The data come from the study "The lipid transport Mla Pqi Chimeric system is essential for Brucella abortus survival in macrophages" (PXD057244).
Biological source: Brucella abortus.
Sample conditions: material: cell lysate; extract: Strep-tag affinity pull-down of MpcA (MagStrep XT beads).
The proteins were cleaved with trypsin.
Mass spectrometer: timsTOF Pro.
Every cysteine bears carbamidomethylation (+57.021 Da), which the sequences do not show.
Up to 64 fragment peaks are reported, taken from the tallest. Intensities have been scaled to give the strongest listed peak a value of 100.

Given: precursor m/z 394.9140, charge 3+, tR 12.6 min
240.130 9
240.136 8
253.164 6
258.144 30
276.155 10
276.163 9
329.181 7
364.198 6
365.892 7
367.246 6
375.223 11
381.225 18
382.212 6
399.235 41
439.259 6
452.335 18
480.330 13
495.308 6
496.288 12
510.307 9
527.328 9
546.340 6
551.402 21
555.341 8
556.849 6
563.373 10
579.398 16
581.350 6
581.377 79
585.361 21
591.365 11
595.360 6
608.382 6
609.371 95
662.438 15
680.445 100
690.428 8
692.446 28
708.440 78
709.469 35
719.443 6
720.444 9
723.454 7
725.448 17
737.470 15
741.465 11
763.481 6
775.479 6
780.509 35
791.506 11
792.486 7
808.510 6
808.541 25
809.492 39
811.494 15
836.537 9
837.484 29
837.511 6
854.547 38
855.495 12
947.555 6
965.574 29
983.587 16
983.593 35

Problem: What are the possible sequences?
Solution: AKEIRPIVEK
P(correct): 99%

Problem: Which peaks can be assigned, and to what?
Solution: y2-H2O at 258.144, y2 at 276.155, b3 at 329.181, y3 at 375.223, y5 at 585.361, y6-H2O at 723.454, y6 at 741.465, a7 at 780.509, b7 at 808.510, y7-H2O at 836.537, y7-NH3 at 837.511, y7 at 854.547, y8-H2O at 965.574, y8 at 983.587

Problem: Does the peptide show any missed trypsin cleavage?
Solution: 1 in total, after K2.

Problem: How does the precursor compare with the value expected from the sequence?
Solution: The m/z should be 394.9117 in theory, so the error is +5.9 ppm.

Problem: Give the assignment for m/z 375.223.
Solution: Assignment for m/z 375.223: y3, i.e. the last 3 residues (VEK), charge 1+.

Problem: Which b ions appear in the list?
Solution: b3 and b7.